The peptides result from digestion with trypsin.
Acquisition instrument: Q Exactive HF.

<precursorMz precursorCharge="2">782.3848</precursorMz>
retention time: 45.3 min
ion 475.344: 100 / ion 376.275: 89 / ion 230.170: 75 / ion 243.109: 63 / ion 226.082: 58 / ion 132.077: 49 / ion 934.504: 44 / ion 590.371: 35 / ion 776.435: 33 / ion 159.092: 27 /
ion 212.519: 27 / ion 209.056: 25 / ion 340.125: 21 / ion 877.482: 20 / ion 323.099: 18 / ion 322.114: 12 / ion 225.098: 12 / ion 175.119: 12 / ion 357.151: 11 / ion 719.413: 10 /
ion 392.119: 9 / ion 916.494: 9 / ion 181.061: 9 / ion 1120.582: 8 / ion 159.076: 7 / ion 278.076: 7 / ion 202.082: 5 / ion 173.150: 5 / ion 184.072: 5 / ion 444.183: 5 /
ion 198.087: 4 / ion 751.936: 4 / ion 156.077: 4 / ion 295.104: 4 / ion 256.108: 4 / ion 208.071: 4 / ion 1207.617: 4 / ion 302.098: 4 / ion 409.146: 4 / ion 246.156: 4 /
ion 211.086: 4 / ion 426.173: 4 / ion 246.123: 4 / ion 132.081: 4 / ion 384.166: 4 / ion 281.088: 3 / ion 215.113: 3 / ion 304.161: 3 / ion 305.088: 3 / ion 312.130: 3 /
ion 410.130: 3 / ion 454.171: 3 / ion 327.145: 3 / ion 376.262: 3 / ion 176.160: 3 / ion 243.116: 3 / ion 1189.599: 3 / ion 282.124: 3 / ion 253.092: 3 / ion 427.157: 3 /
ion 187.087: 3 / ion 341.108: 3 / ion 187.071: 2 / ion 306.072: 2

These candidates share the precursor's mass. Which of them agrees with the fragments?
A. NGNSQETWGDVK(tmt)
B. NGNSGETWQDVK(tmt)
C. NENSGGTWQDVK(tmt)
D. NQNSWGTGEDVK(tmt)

Option D: NQNSWGTGEDVK(tmt). The b and y ions that match come to 4 for A, 3 for B, 3 for C and 12 for D.

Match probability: 0.99
Annotated peaks: 376.28 (y1), 475.34 (y2), 590.37 (y3), 719.41 (y4), 776.44 (y5), 877.48 (y6), 934.50 (y7), 1120.58 (y8), 1207.62 (y9), 243.11 (b2), 357.15 (b3), 444.18 (b4), 916.49 (y7-H2O), 1189.60 (y9-H2O), 225.10 (b2-H2O), 226.08 (b2-NH3), 340.13 (b3-NH3), 426.17 (b4-H2O), 427.16 (b4-NH3), 215.11 (a2), 159.08 (int GT), 184.07 (int NS-H2O), 187.07 (int GE), 202.08 (int NS), 302.10 (int GED), 159.09 (immonium W), 230.17 (intact tag)